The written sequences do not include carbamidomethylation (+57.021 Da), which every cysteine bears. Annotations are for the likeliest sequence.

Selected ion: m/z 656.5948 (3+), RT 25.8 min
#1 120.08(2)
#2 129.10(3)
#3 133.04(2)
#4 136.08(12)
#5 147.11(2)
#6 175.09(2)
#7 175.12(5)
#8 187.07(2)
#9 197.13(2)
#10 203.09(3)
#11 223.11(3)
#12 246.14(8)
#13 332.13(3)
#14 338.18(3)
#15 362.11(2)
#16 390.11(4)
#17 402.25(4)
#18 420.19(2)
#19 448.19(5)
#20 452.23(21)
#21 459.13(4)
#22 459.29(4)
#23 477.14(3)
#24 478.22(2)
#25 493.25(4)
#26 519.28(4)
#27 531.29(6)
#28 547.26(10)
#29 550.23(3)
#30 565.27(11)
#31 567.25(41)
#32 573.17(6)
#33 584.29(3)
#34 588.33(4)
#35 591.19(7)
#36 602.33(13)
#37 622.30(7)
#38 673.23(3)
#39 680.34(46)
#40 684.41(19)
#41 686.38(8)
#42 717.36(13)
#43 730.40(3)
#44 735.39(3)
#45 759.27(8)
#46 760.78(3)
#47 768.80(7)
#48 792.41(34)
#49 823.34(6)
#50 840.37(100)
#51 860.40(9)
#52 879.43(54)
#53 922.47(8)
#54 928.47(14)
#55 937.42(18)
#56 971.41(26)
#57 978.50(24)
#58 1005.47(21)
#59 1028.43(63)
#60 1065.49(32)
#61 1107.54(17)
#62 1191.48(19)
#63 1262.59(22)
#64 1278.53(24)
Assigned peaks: 133.04 C(cam) immonium, 136.08 Y immonium, 175.12 y1, 338.18 y2, 362.11 b3, 390.11 internal CND, 452.23 y3, 459.13 b4-17, 477.14 internal SCND, 550.23 y4-17, 567.25 y4, 573.17 b5-18, 591.19 b5, 673.23 b6-17, 680.34 y5, 759.27 b7-18, 823.34 y6-17, 840.37 y6, 971.41 y7, 1028.43 y8, 1191.48 y9, 1278.53 y10
Peptide matches: {"NSCNDVSYGMCIDNYR": "secure"}
PTMs: only the fixed ones; Precursor error: +0.9 ppm; Matched intensity: 49%; Bond coverage: 12 of 15; Residues the ladder does not order: N1-C3, N4-D5

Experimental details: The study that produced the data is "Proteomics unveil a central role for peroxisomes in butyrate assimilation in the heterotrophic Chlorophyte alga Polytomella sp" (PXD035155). The sample was taken from Polytomella sp. SAG 198.80. Conditions of this sample: strain: SAG 198.80; material: cells; medium: HBP medium with butyrate (1 gC/L); time: exponential growth phase. Digested with trypsin. Spectra were acquired on Q Exactive HF.